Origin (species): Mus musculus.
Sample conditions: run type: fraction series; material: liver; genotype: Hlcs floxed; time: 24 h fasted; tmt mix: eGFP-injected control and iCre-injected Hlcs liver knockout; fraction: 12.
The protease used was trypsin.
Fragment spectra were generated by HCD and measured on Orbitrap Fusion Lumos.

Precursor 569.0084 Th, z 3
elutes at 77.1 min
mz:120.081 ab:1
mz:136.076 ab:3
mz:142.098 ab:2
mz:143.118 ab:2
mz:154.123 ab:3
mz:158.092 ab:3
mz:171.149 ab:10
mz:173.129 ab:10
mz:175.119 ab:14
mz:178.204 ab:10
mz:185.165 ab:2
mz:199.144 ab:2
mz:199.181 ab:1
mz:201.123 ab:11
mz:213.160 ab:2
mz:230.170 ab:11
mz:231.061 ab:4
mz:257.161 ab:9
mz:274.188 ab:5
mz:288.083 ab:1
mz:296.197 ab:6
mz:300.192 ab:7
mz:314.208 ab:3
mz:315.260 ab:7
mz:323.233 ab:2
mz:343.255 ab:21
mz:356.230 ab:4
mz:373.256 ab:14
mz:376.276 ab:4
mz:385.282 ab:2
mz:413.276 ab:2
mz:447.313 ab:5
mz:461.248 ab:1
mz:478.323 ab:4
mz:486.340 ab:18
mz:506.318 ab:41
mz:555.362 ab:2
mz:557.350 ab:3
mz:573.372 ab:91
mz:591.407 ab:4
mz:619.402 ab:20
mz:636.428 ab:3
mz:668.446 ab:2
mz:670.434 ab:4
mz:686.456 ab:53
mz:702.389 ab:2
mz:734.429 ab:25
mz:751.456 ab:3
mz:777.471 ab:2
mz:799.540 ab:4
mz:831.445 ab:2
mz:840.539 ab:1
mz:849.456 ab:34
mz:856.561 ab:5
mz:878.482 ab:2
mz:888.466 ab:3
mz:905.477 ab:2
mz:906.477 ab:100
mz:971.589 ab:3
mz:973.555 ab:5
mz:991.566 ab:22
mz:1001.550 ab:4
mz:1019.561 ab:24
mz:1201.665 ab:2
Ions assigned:
175.119 → y1
274.188 → y2
373.256 → y3
486.340 → y4
573.372 → y5
686.456 → y6
799.540 → y7
856.561 → y8
971.589 → y9
343.255 → b1
506.318 → b2
619.402 → b3
734.429 → b4
849.456 → b5
906.477 → b6
1019.561 → b7
158.092 → y1-NH3
257.161 → y2-NH3
356.230 → y3-NH3
555.362 → y5-H2O
668.446 → y6-H2O
831.445 → b5-H2O
888.466 → b6-H2O
1001.550 → b7-H2O
1201.665 → b9-H2O
315.260 → a1
478.323 → a2
591.407 → a3
878.482 → a6
991.566 → a7
171.149 → int VV-CO
173.129 → int IS-CO
185.165 → int LV-CO
199.144 → int VV
201.123 → int IS
213.160 → int LV
231.061 → int DD
288.083 → int DDG
296.197 → int LIS-H2O
300.192 → int SLV
314.208 → int LIS
413.276 → int ISLV
136.076 → imm. Y
230.170 → whole tag
Assignment: (+229.16)-IYIDDGLISLVVR
P(correct): 0.99
Next best: nothing close
Mods: a TMT 6/10/11-plex tag on the N-terminus; Monoisotopic mass: 1704.0025 Da; Share of listed intensity explained: 91%; Bonds covered: 12 of 12; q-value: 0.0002; From protein: Pyruvate kinase PKLR (Pklr, P53657); Organism: Mus musculus; Measured neutral mass: 1704.003 Da; Order taken from the database: none